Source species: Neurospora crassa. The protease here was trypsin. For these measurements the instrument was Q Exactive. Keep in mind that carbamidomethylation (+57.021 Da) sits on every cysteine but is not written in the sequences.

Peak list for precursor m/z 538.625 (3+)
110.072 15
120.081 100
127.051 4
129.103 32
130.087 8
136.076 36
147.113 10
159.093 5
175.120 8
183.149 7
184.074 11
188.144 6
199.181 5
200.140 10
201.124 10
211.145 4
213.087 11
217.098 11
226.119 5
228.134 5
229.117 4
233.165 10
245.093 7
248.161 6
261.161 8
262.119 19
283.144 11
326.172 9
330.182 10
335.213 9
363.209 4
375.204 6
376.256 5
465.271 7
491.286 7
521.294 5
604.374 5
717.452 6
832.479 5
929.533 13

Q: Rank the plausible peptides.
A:
1. FNIFYPDLIDKTK (secure)

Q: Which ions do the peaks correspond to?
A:
120.081: imm F
136.076: imm Y
129.103: y1-H2O
262.119: b2
929.533: y8
213.087: internal PD
200.140: internal NI-CO
201.124: internal DL-CO
233.165: internal IF-CO
147.113: y1
326.172: internal PDL
261.161: internal IF
130.087: y1-NH3
245.093: b2-NH3
465.271: y8++
491.286: y4
375.204: b3
717.452: y6
248.161: y2
376.256: y3
832.479: y7
228.134: internal NI
604.374: y5
229.117: internal DL

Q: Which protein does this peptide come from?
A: Splicing factor Cactin (NCU08633, Q7SFI8), residues 415 to 427.

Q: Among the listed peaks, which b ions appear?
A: b2 and b3.

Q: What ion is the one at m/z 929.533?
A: The signal at m/z 929.533 corresponds to y8, namely the last 8 residues (PDLIDKTK), charge 1+.

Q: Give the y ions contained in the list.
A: y1, y2, y3, y4, y5, y6, y7 and y8.